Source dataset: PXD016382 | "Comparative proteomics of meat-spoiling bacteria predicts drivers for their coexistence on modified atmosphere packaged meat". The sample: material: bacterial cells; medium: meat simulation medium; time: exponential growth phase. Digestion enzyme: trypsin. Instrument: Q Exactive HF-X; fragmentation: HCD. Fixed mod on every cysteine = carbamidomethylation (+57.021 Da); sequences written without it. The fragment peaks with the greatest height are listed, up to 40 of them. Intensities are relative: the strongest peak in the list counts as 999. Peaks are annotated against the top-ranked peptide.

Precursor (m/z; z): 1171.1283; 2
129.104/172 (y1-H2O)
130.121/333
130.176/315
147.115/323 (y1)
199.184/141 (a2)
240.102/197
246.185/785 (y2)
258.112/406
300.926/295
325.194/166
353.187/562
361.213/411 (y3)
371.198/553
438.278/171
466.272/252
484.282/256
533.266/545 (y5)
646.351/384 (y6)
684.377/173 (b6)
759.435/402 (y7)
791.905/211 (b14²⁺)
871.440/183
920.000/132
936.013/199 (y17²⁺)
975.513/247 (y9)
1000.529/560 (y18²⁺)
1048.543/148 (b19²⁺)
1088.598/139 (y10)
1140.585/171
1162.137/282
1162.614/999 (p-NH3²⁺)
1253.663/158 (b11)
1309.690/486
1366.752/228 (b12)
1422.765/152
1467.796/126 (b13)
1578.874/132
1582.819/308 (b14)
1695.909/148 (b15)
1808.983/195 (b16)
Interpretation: LIDEGRTPEEILTDILGDDVK
P(correct): 99%
Modified residues: none; Calculated monoisotopic mass: 2340.2060 Da; Error: +15.4 ppm; Matched intensity: 58%; Bond coverage: 12 of 20; Source protein: 33 kDa chaperonin (hslO, A0A1D2KFB8); Location: 206-226; Species: Brochothrix thermosphacta; Observed mass: 2340.242 Da; Order not fixed by the main ion series: L1-D3, G5-R6, T7-I11, G17-D18